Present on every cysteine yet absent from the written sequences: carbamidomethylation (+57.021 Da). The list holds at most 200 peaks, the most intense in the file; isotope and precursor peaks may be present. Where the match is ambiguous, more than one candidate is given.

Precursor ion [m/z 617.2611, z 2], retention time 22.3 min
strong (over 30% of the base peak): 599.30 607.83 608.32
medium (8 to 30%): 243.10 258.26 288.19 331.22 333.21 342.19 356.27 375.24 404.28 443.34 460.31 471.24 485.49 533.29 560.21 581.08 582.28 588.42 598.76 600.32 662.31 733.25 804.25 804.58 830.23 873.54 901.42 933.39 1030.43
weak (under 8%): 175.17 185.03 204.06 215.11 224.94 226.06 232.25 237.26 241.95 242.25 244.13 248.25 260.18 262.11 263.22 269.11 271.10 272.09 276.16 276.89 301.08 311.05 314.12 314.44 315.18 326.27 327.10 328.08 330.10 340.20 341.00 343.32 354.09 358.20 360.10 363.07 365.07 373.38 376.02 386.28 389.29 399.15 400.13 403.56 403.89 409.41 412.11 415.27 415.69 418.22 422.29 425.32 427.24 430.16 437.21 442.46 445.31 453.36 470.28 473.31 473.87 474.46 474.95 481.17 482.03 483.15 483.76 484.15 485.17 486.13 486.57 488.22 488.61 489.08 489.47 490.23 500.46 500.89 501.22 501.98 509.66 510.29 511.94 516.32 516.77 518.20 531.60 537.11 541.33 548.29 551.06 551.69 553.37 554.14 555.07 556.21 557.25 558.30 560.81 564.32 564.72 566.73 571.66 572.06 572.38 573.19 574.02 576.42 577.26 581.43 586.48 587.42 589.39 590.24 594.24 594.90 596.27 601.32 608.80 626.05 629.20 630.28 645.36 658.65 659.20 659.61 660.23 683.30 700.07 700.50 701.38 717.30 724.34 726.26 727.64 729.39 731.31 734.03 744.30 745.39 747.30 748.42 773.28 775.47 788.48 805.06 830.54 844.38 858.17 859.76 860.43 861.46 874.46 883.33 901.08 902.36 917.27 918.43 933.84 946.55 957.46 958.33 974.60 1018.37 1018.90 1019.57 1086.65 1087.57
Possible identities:
1) GGGEEAAEEAEGK, 99%
Modified residues: none; Chemical formula: C48H76N14O24; Precursor error: -6.5 ppm; Explained intensity: 19%; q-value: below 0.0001; From protein: Protein kinase domain-containing protein (AB1Y20_014280, A0AB34IFU7); Location: 468-480; Neutral mass: 1232.508 Da
Ion assignments: 607.83 prec-H2O²⁺ | 733.25 y7 | 662.31 y6 | 560.21 y11²⁺ | 1030.43 b11 | 533.29 y5 | 404.28 y4 | 901.42 b10 | 333.21 y3 | 830.23 b9 | 933.39 y9 | 501.22 b6 | 683.30 b8-H2O | 701.38 b8 | 902.36 b10 iso1 | 883.33 b10-H2O | 430.16 b5

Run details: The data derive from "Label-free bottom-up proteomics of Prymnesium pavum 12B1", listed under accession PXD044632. Source organism: Prymnesium parvum. Experimental condition: strain: 12B1; material: lyophilized cell pellet; extract: tryptic peptides (urea/SDS lysate). The digesting enzyme was trypsin. Spectra were acquired by CID fragmentation; the instrument was Orbitrap Fusion. Low-resolution MS/MS; allow 0.5 m/z on fragment masses.